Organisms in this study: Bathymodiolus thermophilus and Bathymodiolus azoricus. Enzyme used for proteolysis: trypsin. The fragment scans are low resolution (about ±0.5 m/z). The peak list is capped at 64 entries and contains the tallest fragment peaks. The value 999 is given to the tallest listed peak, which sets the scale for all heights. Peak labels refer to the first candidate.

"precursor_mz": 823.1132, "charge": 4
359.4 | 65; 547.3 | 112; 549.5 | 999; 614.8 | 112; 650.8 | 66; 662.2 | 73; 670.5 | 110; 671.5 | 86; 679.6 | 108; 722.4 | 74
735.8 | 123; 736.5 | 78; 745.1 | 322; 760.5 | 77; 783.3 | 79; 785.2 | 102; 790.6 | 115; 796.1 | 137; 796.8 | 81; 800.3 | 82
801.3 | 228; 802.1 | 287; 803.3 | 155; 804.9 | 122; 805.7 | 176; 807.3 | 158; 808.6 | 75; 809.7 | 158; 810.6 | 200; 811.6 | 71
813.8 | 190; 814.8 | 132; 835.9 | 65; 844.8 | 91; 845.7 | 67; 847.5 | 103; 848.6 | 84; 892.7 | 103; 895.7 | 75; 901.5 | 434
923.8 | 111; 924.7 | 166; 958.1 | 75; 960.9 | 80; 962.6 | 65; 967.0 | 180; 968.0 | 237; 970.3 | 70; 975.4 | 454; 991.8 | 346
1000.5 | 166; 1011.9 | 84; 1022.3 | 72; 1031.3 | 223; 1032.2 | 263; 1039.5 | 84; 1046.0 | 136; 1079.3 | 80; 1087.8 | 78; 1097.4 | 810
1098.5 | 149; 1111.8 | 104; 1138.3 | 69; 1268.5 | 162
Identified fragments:
y8: 1000.5
y9 +P: 1097.4
y9^2: 549.5
y10^2 +M: 614.8
y11^2 +E: 679.6
y16^2: 975.4
y20^3: 813.8
y24^3: 968.0
y25^3 +A: 991.8
y26^3 +Y: 1046.0
b7: 736.5
b14^2: 809.7
b15^2 +A: 844.8
b17^2 +LM: 967.0
b18^2 +E: 1031.3
b14-H2O^2: 800.3
b15-H2O^2: 835.9
b17-H2O^2: 958.1
b13^2 or y12^2: 745.1
y15^2 or b16^2: 901.5
y9 M+1: 1098.5
Leading candidate: GPYAMSEDKM(ox)SQFEALMEMPPFEDHVEK [favoured] or GPYAM(ox)SEDKMSQFEALMEMPPFEDHVEK [outside chance]
Too few site-determining ions to place the modification firmly.